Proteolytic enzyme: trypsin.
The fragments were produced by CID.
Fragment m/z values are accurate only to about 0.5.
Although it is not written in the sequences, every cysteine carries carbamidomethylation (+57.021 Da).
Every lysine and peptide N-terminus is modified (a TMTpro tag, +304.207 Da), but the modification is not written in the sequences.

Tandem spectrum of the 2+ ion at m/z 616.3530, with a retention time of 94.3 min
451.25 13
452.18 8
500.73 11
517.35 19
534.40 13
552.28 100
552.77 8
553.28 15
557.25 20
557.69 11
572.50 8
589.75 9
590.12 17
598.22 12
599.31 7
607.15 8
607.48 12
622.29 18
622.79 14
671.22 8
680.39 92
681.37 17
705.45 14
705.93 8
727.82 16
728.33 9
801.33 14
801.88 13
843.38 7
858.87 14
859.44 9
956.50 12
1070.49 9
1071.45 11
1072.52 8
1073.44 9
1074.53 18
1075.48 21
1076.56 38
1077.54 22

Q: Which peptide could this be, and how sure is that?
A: FLDYLTR (good)

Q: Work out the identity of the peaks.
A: 552.28 is y4, 680.39 is b3, 843.38 is b4, 956.50 is b5, 607.48 is prec-H2O++, 681.37 is b3 isotope

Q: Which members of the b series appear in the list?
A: b3, b4 and b5.

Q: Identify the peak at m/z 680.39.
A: Ion b3 is the peak at m/z 680.39: the first 3 residues (FLD), charge 1+.